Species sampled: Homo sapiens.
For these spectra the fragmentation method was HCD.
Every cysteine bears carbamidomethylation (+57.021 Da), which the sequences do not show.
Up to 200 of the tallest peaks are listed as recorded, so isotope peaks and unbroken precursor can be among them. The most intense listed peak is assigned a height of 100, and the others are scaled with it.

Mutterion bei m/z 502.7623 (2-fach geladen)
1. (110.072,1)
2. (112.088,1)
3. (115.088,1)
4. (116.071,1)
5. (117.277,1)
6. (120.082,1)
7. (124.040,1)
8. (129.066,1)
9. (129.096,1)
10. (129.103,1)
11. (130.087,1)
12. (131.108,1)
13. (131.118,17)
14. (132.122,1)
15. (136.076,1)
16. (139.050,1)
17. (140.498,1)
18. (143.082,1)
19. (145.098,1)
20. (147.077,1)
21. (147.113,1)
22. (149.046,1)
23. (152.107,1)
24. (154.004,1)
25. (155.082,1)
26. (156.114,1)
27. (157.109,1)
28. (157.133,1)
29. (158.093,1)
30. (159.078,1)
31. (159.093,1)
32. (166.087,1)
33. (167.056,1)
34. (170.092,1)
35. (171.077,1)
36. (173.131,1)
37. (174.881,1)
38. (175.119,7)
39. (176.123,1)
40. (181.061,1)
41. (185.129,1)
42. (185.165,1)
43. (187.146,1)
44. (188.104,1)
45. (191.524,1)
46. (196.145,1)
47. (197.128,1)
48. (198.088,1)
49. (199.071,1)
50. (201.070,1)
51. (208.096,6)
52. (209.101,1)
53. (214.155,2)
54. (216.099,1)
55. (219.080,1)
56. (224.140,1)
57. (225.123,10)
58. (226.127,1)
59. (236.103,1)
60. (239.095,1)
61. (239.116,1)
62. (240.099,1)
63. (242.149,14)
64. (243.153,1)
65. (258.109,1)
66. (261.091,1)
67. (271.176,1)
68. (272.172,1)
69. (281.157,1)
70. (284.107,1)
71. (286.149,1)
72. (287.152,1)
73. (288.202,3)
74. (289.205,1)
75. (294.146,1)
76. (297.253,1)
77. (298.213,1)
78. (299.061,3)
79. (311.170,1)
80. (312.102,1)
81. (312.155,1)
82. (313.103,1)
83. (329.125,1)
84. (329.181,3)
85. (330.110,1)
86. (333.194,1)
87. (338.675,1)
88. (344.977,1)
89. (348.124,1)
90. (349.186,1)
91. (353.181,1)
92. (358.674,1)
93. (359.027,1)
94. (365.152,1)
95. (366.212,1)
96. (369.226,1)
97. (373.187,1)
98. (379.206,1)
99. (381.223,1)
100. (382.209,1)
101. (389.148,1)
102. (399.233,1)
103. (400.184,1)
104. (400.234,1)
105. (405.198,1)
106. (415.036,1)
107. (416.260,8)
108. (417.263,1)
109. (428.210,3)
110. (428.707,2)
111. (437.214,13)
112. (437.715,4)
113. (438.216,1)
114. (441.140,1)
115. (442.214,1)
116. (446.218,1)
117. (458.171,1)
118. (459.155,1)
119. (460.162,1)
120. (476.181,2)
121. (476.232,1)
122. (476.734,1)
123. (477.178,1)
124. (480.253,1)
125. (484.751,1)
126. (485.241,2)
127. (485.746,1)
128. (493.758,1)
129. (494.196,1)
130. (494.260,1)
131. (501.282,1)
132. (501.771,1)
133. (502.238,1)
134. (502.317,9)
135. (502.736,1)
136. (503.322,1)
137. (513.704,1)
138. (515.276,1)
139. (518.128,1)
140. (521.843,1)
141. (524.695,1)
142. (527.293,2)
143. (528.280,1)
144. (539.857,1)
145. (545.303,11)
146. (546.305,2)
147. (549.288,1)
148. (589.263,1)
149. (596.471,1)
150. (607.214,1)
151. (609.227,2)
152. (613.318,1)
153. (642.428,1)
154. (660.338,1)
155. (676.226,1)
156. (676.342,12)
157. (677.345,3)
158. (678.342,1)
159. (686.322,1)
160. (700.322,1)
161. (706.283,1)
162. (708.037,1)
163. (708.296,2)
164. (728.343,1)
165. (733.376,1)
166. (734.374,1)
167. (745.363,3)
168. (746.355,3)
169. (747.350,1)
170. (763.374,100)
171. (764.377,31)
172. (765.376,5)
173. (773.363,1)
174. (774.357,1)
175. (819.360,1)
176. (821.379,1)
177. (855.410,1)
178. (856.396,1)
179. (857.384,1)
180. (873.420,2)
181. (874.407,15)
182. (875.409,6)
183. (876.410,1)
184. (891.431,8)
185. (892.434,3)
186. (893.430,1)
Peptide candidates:
1. LQSMEQIR (0.99)
Modifications: none; Chemical formula: C41H73N13O14S; Mass error: -2.0 ppm; Measured neutral mass: 1003.510 Da; Order taken from the database: none
Labelled peaks: {"763.374": "y6", "764.377": "y6 isotope", "874.407": "y7-NH3", "242.149": "b2", "437.214": "y7-H2O(2+)", "676.342": "y5", "545.303": "y4", "225.123": "b2-NH3", "416.260": "y3", "891.431": "y7", "175.119": "y1", "875.409": "y7-NH3 isotope", "765.376": "y6 2nd isotope", "437.715": "y7-H2O(2+) isotope", "677.345": "y5 isotope", "288.202": "y2", "745.363": "y6-H2O", "892.434": "y7 isotope", "329.181": "b3", "746.355": "y6-NH3", "873.420": "y7-H2O", "546.305": "y4 isotope", "476.181": "internal-QSME", "527.293": "y4-H2O", "214.155": "a2", "311.170": "b3-H2O", "399.233": "y3-NH3", "438.216": "y7-H2O(2+) 2nd isotope", "271.176": "y2-NH3", "243.153": "b2 isotope", "417.263": "y3 isotope", "258.109": "internal-EQ", "158.093": "y1-NH3", "528.280": "y4-NH3", "216.099": "internal-QS", "493.758": "p-H2O(2+)", "876.410": "y7-NH3 2nd isotope", "226.127": "b2-NH3 isotope", "219.080": "internal-SM", "261.091": "internal-ME", "389.148": "internal-MEQ", "198.088": "internal-QS-H2O", "338.675": "y5(2+)", "240.099": "internal-EQ-H2O", "589.263": "b5", "188.104": "internal-QS-CO", "312.155": "b3-NH3", "893.430": "y7 2nd isotope", "446.218": "y7(2+)", "373.187": "y6-H2O(2+)", "400.234": "y3-NH3 isotope", "176.123": "y1 isotope", "494.260": "p-H2O(2+) isotope", "289.205": "y2 isotope", "224.140": "b2-H2O", "157.109": "y1-H2O", "442.214": "b4-H2O", "112.088": "Imm-R-NH3", "201.070": "internal-SM-H2O"}